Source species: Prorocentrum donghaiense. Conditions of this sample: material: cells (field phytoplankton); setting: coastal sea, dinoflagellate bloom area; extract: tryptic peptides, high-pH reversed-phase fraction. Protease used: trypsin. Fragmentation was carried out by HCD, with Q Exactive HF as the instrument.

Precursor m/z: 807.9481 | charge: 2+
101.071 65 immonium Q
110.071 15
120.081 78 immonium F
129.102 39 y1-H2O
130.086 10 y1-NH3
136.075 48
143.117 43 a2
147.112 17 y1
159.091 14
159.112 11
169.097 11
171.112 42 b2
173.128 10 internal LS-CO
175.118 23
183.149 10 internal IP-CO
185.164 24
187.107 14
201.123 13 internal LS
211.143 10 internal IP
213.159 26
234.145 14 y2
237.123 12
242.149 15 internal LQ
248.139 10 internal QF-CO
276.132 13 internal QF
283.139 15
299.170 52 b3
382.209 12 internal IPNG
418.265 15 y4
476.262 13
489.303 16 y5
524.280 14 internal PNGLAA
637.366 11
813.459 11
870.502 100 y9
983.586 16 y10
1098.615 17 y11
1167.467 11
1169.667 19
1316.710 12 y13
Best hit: GLQFADIPNGLAALSK
Match probability: 0.80
Other candidates: GLAFQDIPNGLAAISK, 0.20
The evidence is split between these peptides.
Observed mass: 1613.882 Da